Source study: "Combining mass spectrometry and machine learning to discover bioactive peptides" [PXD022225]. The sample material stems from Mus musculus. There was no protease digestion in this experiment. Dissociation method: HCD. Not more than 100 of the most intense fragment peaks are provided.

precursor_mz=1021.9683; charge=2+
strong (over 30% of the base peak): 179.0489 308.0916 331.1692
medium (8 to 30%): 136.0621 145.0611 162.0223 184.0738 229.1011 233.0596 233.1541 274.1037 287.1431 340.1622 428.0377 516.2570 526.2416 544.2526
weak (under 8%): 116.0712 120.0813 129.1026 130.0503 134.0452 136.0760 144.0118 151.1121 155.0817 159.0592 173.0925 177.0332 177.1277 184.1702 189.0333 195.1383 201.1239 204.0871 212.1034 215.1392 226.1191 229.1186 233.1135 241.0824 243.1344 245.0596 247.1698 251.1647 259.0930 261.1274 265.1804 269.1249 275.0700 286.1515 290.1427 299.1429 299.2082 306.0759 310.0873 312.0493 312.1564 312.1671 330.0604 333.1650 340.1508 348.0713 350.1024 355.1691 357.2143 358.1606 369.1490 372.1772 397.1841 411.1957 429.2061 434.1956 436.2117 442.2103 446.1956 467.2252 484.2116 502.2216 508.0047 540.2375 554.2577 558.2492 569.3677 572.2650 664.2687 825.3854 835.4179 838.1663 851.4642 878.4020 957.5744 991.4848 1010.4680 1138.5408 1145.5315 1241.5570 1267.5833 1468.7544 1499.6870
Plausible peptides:
#1 GFPGGGAPPSGGASSGPTIEEVD (fairly confident, 90%)
Modified residues: none; Elemental formula: C87H131N23O34; Precursor error: -0.4 ppm; Backbone bonds with an ion: 6 of 22; From protein: Heat shock cognate 71 kDa protein (Hspa8, P63017); Position in protein: 624-646; Protein's organism: Mus musculus; Residues the ladder does not order: G1-A7, P8-S10, G11-A13, S14-G16, P17-E21
Peak identities:
120.0813 Imm-F
134.0452 y1
233.1135 y2
516.2570 a7
526.2416 b7-H2O
544.2526 b7
825.3854 b10
1010.4680 b13
1241.5570 b16
1499.6870 y16